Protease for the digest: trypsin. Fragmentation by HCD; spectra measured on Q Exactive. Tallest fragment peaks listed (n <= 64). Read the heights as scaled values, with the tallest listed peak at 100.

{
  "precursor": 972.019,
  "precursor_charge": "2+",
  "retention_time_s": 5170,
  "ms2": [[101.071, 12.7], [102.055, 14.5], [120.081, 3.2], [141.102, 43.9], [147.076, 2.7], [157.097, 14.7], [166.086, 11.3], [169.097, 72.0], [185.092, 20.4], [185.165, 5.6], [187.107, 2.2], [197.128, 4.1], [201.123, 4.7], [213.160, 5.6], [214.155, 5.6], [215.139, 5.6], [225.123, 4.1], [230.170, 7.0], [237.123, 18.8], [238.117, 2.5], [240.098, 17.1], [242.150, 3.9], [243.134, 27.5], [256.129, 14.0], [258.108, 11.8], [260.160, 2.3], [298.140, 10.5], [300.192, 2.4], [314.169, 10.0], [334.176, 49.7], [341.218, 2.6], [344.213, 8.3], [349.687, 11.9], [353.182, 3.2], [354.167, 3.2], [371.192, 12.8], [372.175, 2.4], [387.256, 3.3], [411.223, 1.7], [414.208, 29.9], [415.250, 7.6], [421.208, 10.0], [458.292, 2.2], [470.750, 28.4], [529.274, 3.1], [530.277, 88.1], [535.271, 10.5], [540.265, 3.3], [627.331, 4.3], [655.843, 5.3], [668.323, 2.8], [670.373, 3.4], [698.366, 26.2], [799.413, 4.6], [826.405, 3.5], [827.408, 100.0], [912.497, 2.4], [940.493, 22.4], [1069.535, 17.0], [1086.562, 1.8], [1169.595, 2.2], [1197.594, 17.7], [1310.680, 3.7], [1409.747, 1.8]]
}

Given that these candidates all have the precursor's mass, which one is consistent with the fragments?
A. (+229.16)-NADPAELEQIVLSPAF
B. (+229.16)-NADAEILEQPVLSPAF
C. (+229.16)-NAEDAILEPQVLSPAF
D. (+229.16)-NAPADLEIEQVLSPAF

Answer: A ((+229.16)-NADPAELEQIVLSPAF). b and y ions matched: 15 for A, 9 for B, 8 for C and 10 for D.

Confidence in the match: 99%
Annotation: 101.071: Imm-Q, 102.055: Imm-E, 120.081: Imm-F, 141.102: int PA-28, 157.097: int SP-28, 166.086: y1, 169.097: int PA, 185.092: int SP, 185.165: int IV-28, 201.123: int LS, 213.160: int IV, 214.155: int QI-28, 215.139: int EL-28, 225.123: int EL-18, 230.170: tag ion, 237.123: y2, 238.117: int SPA-18, 240.098: int EQ-18, 242.150: int QI, 243.134: int EL, 256.129: int SPA, 258.108: int EQ, 298.140: int PAE, 300.192: int VLS, 314.169: int AEL, 334.176: y3, 341.218: int QIV, 344.213: b1, 353.182: int LEQ-18, 354.167: int ELE-18, 371.192: int LEQ, 372.175: int ELE, 387.256: a2, 411.223: int PAEL, 415.250: b2, 421.208: y4, 530.277: b3, 540.265: int PAELE, 627.331: b4, 668.323: int PAELEQ, 670.373: a5, 698.366: b5, 799.413: a6, 827.408: b6, 912.497: a7, 940.493: b7, 1069.535: b8, 1169.595: a9, 1197.594: b9, 1310.680: b10, 1409.747: b11